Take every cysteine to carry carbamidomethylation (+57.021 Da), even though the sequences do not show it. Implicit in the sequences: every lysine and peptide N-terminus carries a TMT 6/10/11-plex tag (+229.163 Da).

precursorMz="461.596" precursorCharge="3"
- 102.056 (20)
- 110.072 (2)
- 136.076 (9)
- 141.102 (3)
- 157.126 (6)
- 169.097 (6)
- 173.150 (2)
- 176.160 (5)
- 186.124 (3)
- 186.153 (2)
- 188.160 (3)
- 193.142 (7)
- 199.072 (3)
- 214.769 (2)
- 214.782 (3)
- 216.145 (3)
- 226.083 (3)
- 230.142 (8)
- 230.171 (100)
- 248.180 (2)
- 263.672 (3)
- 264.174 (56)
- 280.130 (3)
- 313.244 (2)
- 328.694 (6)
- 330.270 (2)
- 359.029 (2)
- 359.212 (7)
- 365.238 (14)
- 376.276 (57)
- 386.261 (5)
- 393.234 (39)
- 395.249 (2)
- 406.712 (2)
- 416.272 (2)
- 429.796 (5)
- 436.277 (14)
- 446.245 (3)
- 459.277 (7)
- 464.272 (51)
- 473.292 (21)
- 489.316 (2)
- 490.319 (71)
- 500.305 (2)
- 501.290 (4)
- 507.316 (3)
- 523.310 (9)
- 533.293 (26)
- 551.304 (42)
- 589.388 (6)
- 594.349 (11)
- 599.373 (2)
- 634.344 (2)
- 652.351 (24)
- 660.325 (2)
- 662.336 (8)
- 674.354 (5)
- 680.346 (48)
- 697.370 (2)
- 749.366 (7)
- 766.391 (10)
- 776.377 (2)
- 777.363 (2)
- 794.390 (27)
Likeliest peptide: YASENVNK
Conf.: 0.99
Other candidates: none
Chemical formula: C55[13C]8H101N13[15N]2O19
Calculated monoisotopic mass: 1381.7607 Da
Bonds covered: 7 of 7
Neutral mass: 1381.766 Da
Order not fixed by the main ion series: none
Peak assignments:
* 230.171 = whole tag
* 490.319 = y2
* 376.276 = y1
* 464.272 = b2
* 680.346 = b4
* 551.304 = b3
* 393.234 = b1
* 794.390 = b5
* 533.293 = b3-H2O
* 652.351 = a4
* 473.292 = y2-NH3
* 102.056 = immonium E
* 365.238 = a1
* 436.277 = a2
* 766.391 = a5
* 523.310 = a3
* 136.076 = immonium Y
* 662.336 = b4-H2O
* 589.388 = y3
* 776.377 = b5-H2O
* 777.363 = b5-NH3

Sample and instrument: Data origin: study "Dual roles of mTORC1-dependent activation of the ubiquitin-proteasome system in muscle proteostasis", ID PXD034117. Sample species: Mus musculus. The sample: material: skeletal muscle. Proteins were subjected to digestion with trypsin. Instrument for these spectra: Q Exactive HF.